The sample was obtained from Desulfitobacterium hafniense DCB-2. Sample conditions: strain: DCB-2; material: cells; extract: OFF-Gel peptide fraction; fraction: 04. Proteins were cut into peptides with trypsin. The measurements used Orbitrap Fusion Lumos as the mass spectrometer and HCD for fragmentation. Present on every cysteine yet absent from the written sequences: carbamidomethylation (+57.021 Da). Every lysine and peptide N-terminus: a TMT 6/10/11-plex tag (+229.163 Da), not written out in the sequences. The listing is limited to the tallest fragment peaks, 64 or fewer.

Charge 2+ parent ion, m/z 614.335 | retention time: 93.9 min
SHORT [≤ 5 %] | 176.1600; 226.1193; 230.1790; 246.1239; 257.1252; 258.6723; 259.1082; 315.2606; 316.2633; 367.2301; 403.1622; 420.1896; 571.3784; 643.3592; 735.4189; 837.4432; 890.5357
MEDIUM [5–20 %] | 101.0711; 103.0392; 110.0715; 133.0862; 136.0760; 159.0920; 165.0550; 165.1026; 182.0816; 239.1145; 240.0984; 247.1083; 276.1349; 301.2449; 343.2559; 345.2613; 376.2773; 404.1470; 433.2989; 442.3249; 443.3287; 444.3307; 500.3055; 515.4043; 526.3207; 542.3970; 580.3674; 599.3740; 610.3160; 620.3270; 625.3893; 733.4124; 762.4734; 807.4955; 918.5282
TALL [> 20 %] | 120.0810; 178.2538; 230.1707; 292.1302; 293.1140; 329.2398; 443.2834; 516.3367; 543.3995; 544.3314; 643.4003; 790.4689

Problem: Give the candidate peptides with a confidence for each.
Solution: VNTVFQQY 99%

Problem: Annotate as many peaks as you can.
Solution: [(101.07, "imm(Q)"), (120.08, "imm(F)"), (136.08, "imm(Y)"), (182.08, "y1"), (230.17, "tag ion"), (257.13, "int(QQ)"), (276.13, "int(FQ)"), (292.13, "y2-H2O"), (293.11, "y2-NH3"), (301.24, "a1"), (329.24, "b1"), (420.19, "y3-H2O"), (443.28, "b2"), (516.34, "a3"), (526.32, "b3-H2O"), (544.33, "b3"), (625.39, "b4-H2O"), (643.40, "b4"), (762.47, "a5"), (790.47, "b5"), (890.54, "a6"), (918.53, "b6")]